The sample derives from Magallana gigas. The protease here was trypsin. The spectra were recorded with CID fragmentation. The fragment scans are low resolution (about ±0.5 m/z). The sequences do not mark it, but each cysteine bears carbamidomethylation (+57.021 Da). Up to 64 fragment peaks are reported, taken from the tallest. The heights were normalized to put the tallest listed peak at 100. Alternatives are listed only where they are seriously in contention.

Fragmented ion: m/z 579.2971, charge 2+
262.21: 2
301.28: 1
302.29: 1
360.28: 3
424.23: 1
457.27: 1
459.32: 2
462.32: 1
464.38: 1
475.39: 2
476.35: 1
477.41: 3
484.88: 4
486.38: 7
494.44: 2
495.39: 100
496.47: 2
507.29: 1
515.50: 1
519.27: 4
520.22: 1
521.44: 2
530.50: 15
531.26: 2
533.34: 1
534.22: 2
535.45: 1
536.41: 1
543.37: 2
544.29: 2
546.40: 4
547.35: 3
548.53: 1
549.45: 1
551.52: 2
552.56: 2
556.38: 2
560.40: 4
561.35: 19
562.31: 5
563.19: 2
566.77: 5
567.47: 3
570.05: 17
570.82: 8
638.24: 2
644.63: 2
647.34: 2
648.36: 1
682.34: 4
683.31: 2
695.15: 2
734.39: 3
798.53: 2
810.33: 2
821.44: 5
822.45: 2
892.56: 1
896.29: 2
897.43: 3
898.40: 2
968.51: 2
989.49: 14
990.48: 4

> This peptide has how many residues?
13 residues long.

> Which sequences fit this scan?
PAPASSTSVGAGR (0.99)

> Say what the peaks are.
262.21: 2 ?
301.28: 1 ?
302.29: 1 ?
360.28: 3 y_4
424.23: 1 ?
457.27: 1 ?
459.32: 2 ?
462.32: 1 ?
464.38: 1 ?
475.39: 2 ?
476.35: 1 ?
477.41: 3 ?
484.88: 4 ?
486.38: 7 ?
494.44: 2 ?
495.39: 100 y_11^2+
496.47: 2 ?
507.29: 1 ?
515.50: 1 ?
519.27: 4 ?
520.22: 1 ?
521.44: 2 ?
530.50: 15 y_12^2+
531.26: 2 ?
533.34: 1 ?
534.22: 2 ?
535.45: 1 ?
536.41: 1 ?
543.37: 2 ?
544.29: 2 ?
546.40: 4 y_6
547.35: 3 ?
548.53: 1 ?
549.45: 1 ?
551.52: 2 ?
552.56: 2 ?
556.38: 2 ?
560.40: 4 ?
561.35: 19 ?
562.31: 5 ?
563.19: 2 ?
566.77: 5 ?
567.47: 3 ?
570.05: 17 parent-H2O^2+
570.82: 8 ?
638.24: 2 ?
644.63: 2 ?
647.34: 2 ?
648.36: 1 ?
682.34: 4 b_8-NH3
683.31: 2 b_8-NH3 13C
695.15: 2 ?
734.39: 3 y_8
798.53: 2 ?
810.33: 2 ?
821.44: 5 y_9
822.45: 2 y_9 13C
892.56: 1 ?
896.29: 2 ?
897.43: 3 ?
898.40: 2 ?
968.51: 2 ?
989.49: 14 y_11
990.48: 4 y_11 13C

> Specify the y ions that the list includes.
y4, y6, y8, y9, y11 and y12.

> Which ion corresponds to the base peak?
For m/z 495.39, the assignment is y_11^2+: the last 11 residues (PASSTSVGAGR), charge 2+.

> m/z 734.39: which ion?
The signal at m/z 734.39 corresponds to y_8, namely the last 8 residues (STSVGAGR), charge 1+.

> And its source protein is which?
Transport protein Sec61 subunit beta (CGI_10003763, K1PJ22), residues 3 to 15 (shared; other genes: 1).